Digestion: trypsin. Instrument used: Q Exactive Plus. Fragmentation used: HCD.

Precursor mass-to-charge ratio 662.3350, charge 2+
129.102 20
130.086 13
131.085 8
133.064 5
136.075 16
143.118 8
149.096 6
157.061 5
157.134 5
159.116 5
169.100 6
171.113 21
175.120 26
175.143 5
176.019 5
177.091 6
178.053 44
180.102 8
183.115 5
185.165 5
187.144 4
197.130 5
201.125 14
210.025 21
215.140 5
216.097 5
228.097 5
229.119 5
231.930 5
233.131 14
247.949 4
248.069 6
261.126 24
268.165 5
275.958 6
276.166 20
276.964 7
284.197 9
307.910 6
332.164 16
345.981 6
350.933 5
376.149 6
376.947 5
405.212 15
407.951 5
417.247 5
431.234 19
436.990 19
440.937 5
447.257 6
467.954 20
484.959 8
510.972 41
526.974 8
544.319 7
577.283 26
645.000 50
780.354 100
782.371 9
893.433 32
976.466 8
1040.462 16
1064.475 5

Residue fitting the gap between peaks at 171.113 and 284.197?
Gap 113.084: leucine or isoleucine (L/I), residue mass 113.084.

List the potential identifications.
VAIM[Oxidation]LPYDETR, 99%

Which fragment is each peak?
y6 = 780.35, y7 = 893.43, y9^2 = 577.28, y1 = 175.12, b2 = 171.11, y2 = 276.17, b4 = 431.23, y8 = 1040.46, imm Y = 136.08, internal AIM[Oxidation] = 332.16, y3 = 405.21, b3 = 284.20, a2 = 143.12, b5 = 544.32, internal PYD = 376.15